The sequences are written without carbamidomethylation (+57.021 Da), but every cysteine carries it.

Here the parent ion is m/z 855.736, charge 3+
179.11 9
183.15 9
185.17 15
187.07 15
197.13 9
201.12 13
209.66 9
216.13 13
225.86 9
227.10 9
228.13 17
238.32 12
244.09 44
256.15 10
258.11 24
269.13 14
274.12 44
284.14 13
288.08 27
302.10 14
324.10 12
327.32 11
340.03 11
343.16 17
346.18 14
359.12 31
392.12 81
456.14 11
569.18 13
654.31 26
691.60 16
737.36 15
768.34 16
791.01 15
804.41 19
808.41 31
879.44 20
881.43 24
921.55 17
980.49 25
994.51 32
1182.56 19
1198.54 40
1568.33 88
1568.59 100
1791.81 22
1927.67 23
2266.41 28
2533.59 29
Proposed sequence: VAGDDGEIDADELRDILNCAFTR
Confidence in the match: 90%
Modified residues: only the fixed ones | Measured neutral mass: 2564.186 Da | Order not shown by the fragments: V1-G3, D5-D15, N18-R23
Explained peaks:
- b3, 228.13
- b4, 343.16
- y6, 768.34
- y7, 881.43
- y8, 994.51

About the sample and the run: Species sampled: Schistosoma mansoni. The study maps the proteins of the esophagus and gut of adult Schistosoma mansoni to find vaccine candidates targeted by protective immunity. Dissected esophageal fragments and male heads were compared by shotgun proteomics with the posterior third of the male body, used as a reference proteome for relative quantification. Protease: trypsin.